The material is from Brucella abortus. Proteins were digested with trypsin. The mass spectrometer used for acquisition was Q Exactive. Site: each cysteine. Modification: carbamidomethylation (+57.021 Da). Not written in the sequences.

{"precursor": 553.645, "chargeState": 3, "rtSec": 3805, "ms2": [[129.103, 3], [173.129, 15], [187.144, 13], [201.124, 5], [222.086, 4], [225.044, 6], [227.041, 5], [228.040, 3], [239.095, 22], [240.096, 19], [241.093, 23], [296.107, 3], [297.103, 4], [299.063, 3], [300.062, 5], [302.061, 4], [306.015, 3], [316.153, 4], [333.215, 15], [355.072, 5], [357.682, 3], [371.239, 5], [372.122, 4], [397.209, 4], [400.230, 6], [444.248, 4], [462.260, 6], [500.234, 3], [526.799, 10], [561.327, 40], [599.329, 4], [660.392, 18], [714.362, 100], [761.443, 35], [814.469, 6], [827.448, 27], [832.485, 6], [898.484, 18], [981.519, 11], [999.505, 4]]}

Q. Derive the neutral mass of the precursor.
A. 1657.913 Da, which is the difference m/z − 1.00728 multiplied by 3.

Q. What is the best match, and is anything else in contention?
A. TIRPMDIATVVESVK
Confidence in the match: confident

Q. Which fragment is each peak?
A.
129.103  y1-H2O+
173.129  TV-CO internal
187.144  a2+
201.124  TV internal
316.153  VES internal
333.215  y3+
357.682  b6++
371.239  b3+
444.248  y4-H2O+
462.260  y4+
500.234  RPMD internal
561.327  y5+
599.329  b5+
660.392  y6+
714.362  b6+
761.443  y7+
814.469  y8-H2O+
827.448  b7+
832.485  y8+
898.484  b8+
981.519  b9-H2O+

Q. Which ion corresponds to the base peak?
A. The peak at m/z 714.362 is the ion b6+, which here means the first 6 residues (TIRPMD), charge 1+.